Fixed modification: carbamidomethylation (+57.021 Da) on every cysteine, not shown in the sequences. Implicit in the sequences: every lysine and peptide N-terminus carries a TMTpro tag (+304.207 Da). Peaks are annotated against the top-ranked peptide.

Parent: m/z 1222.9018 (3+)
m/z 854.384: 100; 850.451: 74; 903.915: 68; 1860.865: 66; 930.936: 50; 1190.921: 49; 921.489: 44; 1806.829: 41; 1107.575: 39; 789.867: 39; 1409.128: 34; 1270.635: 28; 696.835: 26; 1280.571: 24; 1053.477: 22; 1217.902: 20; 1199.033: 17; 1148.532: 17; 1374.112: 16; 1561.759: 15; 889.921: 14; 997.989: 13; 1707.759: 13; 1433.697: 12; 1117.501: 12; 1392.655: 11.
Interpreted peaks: 850.45 y7, 921.49 y8, 1107.58 y9, 1270.64 y10, 1433.70 y11, 1561.76 y12, 1860.87 y15, 930.94 y15++, 1148.53 b6, 1392.66 b8, 696.84 b8++, 789.87 b10++, 1707.76 b11, 854.38 b11++, 1806.83 b12, 903.92 b12++, 1053.48 b15++, 1117.50 b16++, 1199.03 b17++, 1280.57 b18++, 1409.13 b20++
Suggested sequence: LRSY(+79.97)EDMIGEEVPSDQYYWAPLAQHER
Confidence: probable
Other possibilities: n/a
Precursor mass error: +0.4 ppm
Matched intensity: 87%
Protein match: Catenin delta-1 (CTNND1, O60716)
Residues: 318-344

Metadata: Origin (species): Homo sapiens. Experimental condition: strain: Cuto28 (ROS1 fusion lung adenocarcinoma cell line); material: cells. Protease used: trypsin. The measurements were made on Q Exactive.